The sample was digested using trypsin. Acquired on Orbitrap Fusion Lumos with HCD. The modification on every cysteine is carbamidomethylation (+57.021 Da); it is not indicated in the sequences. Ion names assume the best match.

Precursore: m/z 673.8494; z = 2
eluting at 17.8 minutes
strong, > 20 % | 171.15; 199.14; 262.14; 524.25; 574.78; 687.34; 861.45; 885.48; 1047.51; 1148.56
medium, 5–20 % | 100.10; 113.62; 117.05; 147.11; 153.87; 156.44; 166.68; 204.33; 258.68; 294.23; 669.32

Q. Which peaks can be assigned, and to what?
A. y1 = 147.11; a2 = 171.15; b2 = 199.14; y2 = 262.14; y10++ = 524.25; y11++ = 574.78; y8 = 861.45; b9 = 885.48; y10 = 1047.51; y11 = 1148.56

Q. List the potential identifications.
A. {"VVTGEGDKVAEDK": "99%"}

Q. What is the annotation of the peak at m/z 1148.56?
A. The peak at m/z 1148.56 is y11: the last 11 residues (TGEGDKVAEDK), charge 1+.